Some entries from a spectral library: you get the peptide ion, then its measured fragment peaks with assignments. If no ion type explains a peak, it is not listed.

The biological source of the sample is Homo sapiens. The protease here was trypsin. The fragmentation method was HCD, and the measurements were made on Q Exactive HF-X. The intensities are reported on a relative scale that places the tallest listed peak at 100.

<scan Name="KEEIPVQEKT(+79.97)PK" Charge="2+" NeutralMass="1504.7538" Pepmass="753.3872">
<mzs>226.16 240.13 244.17 258.15 259.09 327.20 369.18 372.18 387.19 472.28 482.26 500.27 503.75 582.32 682.32 704.40 744.39 744.88 908.52 953.51 1006.50 1081.59 1119.58 1150.65 1164.63 1230.61 1279.69</mzs>
<intensities>10 20 43 17 6 24 10 6 12 21 9 34 6 21 16 50 6 9 40 7 100 26 7 7 19 6 7</intensities>
<annotation>"y2-H2O+" "b2-H2O+" "y2+" "b2+" "internal-EE" "y3-H3PO4+" "b3-H2O+" "internal-EEI" "b3+" "a4+" "b4-H2O+" "b4+" "y8++" "internal-PVQEK" "y5+" "prec-H3PO4++" "prec-H2O++" "prec-NH3++" "y8-H3PO4+" "b8+" "y8+" "b9+" "y9+" "y10-H3PO4+" "b10-H3PO4+" "y10-H2O+" "y11-H3PO4+"</annotation>
</scan>
Confidence: high

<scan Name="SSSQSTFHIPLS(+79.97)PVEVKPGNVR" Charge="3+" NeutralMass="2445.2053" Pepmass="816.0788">
<mzs>211.15 216.10 223.16 251.15 440.76 449.76 542.31 547.82 582.33 670.41 676.33 687.40 736.40 743.94 744.44 769.47 783.42 790.39 812.47 834.38 862.37 898.52 947.46 975.46 980.05 980.54 997.58 1094.63 1254.63 1373.80</mzs>
<intensities>8 9 7 9 11 7 100 26 32 30 8 53 15 10 12 23 87 12 7 8 28 33 9 54 7 9 8 13 16 36</intensities>
<annotation>"internal-IP" "internal-SQ" "internal-HI-CO" "internal-HI" "y8-H2O++" "y8++" "y5+" "y10++" "y11-H3PO4++" "y6+" "b13-H3PO4++" "y13-H3PO4++" "y13++" "y14-H3PO4++" "y14-H3PO4++ 13C" "y7+" "prec-H3PO4+++" "b15-H3PO4++" "y15-H3PO4++" "a8+" "b8+" "y8+" "a9+" "b9+" "y18-H3PO4++" "y9-NH3+" "y9+" "y10+" "b12-H3PO4+" "y13-H3PO4+"</annotation>
</scan>
Confidence: high